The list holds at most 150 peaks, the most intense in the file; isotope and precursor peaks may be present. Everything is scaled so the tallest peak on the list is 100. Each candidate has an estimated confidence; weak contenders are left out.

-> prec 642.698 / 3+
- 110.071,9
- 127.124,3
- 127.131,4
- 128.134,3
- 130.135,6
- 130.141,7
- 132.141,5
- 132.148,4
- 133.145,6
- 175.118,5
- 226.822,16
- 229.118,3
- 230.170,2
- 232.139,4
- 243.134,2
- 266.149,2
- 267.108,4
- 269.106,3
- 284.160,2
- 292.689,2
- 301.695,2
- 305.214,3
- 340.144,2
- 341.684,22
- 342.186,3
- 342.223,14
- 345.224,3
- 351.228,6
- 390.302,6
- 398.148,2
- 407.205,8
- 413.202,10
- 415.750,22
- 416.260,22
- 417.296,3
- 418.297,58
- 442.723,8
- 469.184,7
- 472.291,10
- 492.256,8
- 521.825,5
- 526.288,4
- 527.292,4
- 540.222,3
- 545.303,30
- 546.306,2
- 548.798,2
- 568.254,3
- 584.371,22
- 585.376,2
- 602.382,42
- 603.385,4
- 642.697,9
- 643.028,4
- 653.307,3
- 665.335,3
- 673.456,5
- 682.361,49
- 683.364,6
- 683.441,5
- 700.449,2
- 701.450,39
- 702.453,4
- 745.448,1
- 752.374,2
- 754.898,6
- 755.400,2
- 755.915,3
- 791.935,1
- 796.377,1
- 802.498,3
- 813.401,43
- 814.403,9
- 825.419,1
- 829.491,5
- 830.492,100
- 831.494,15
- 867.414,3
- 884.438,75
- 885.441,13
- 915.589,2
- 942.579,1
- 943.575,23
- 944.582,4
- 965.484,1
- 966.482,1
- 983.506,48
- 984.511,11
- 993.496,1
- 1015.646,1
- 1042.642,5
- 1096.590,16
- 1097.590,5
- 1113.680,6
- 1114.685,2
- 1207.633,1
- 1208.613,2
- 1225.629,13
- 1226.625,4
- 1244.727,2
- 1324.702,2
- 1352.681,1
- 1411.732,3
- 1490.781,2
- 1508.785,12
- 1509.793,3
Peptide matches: {"(+304.21)-LPSVEIVAMHEALGR": "99%"}
Mods: a TMTpro tag on the N-terminus
Chemical formula: C79[13C]7H145N21[15N]2O24S
Monoisotopic mass: 1925.0729 Da
Share of listed intensity explained: 89%
Bond coverage: 14 of 14
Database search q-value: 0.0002
Source protein: Type III pantothenate kinase (coaX, Q6MHI0)
Position in protein: 169-183
Species: Bdellovibrio bacteriovorus
Measured neutral mass: 1925.072 Da
Order not shown by the fragments: none
Peak identities: 110.071: imm. H, 127.124: reporter, 127.131: reporter, 128.134: reporter, 130.135: reporter, 130.141: reporter, 132.141: reporter, 132.148: reporter, 133.145: reporter, 175.118: y1+, 229.118: VE internal, 232.139: y2+, 243.134: EI internal, 266.149: PSV-H2O internal, 267.108: HE internal, 269.106: MH internal, 284.160: PSV internal, 305.214: tag ion, 340.144: AMH internal, 341.684: y6++, 342.186: y6++ iso1, 345.224: y3+, 390.302: a1+, 398.148: MHE internal, 407.205: y7++, 413.202: PSVE internal, 416.260: y4+, 418.297: b1+, 442.723: y8++, 469.184: AMHE internal, 492.256: y9++, 526.288: PSVEI internal, 545.303: y5+, 546.306: y5+ iso1, 548.798: y10++, 584.371: b3-H2O+, 585.376: b3-H2O+ iso1, 602.382: b3+, 603.385: b3+ iso1, 642.697: p+++, 643.028: p+++ iso1, 665.335: y6-NH3+, 673.456: a4+, 682.361: y6+, 683.364: y6+ iso1, 683.441: b4-H2O+, 701.450: b4+, 702.453: b4+ iso1, 754.898: y14++, 755.400: y14++ iso1, 755.915: b11++, 796.377: y7-NH3+, 802.498: a5+, 813.401: y7+, 814.403: y7+ iso1, 830.492: b5+, 831.494: b5+ iso1, 867.414: y8-NH3+, 884.438: y8+, 885.441: y8+ iso1, 943.575: b6+, 944.582: b6+ iso1, 966.482: y9-NH3+, 983.506: y9+, 984.511: y9+ iso1, 1042.642: b7+, 1096.590: y10+, 1097.590: y10+ iso1, 1113.680: b8+, 1114.685: b8+ iso1, 1207.633: y11-H2O+, 1208.613: y11-NH3+, 1225.629: y11+, 1226.625: y11+ iso1, 1244.727: b9+, 1324.702: y12+, 1411.732: y13+, 1490.781: y14-H2O+, 1508.785: y14+, 1509.793: y14+ iso1

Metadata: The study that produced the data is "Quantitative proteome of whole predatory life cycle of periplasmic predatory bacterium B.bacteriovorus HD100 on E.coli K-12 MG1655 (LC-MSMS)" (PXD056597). The sample material stems from Bdellovibrio bacteriovorus HD100. Experimental condition: strain: HD100 and K-12 MG1655; material: cell pellet; genotype: wild type; medium: Ca/HEPES buffer. Protease: trypsin. Acquisition instrument: Orbitrap Fusion Lumos.